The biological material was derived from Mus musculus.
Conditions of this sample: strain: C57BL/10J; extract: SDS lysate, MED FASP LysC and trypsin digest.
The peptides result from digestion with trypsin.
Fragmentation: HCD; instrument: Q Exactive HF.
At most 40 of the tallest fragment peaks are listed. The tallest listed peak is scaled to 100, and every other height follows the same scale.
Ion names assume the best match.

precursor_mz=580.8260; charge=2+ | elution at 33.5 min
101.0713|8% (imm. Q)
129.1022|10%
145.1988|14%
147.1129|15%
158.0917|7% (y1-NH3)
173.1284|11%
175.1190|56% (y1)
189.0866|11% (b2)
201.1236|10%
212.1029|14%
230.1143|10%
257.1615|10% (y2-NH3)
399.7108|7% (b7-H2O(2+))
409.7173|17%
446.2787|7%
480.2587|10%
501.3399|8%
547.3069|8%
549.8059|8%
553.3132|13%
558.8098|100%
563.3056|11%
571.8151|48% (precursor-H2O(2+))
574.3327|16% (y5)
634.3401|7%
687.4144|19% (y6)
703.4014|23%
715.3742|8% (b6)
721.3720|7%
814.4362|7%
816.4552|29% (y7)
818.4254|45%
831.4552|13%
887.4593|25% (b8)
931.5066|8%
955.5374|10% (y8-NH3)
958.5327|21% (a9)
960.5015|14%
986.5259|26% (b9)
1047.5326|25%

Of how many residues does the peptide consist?
10 amino acid residues.

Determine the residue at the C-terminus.
Residue: arginine (R).

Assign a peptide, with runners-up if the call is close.
#1 TSREIQTAVR (confidence 99%)

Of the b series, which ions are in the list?
b2, b6, b8 and b9.

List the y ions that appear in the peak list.
y1, y5, y6 and y7.

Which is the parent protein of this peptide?
Histone H2B type 1-C/E/G (H2bc4, Q6ZWY9), residues 91 to 100 (not unique: other genes encoding it, 11).